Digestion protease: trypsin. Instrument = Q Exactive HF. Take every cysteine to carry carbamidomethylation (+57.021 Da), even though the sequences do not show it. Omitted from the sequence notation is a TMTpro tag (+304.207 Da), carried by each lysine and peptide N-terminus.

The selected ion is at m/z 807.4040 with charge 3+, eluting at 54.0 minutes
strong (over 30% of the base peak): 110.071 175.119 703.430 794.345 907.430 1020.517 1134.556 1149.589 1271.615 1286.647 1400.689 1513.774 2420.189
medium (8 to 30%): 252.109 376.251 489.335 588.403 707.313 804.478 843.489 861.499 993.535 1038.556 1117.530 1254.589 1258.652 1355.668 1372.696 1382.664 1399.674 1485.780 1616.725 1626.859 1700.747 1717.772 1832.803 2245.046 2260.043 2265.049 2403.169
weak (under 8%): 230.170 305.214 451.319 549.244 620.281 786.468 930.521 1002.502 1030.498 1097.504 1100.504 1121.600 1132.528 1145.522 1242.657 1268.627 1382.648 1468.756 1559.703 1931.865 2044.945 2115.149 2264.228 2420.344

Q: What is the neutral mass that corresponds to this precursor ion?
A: 2419.190 Da, obtained as 3 × (m/z − 1.00728).

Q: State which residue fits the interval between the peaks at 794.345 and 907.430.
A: The spacing of 113.085 matches leucine or isoleucine (L/I), whose residue mass is 113.084.

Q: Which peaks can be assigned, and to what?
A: 110.071 = H immonium; 175.119 = y1; 252.109 = internal HN; 305.214 = intact tag; 376.251 = b1; 489.335 = b2; 549.244 = y4; 588.403 = b3; 620.281 = y5; 703.430 = b4; 707.313 = y6; 786.468 = b5-H2O; 794.345 = y7; 804.478 = b5; 843.489 = b6-H2O; 861.499 = b6; 907.430 = y8; 1002.502 = y9-H2O; 1020.517 = y9; 1117.530 = y10-NH3; 1121.600 = a8; 1134.556 = y10; 1149.589 = b8; 1254.589 = y11-NH3; 1258.652 = a9; 1268.627 = b9-H2O; 1271.615 = y11; 1286.647 = b9; 1372.696 = a10; 1382.648 = y12-NH3; 1399.674 = y12; 1400.689 = b10; 1485.780 = a11; 1513.774 = b11; 1559.703 = y13; 1616.725 = y14; 1626.859 = b12; 1700.747 = y15-NH3; 1717.772 = y15; 1832.803 = y16; 1931.865 = y17; 2044.945 = y18; 2420.189 = p

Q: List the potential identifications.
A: ALVDTGCQHNLISSACVDR (secure)

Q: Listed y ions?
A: y1, y4, y5, y6, y7, y8, y9, y10, y11, y12, y13, y14, y15, y16, y17 and y18.

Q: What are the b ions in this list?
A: b1, b2, b3, b4, b5, b6, b8, b9, b10, b11 and b12.

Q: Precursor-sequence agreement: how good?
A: The computed m/z is 807.4042; the error is therefore -0.3 ppm.

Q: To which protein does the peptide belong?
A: Nuclear receptor interacting protein 3 (Nrip3, D4A2K5), residues 197 to 215.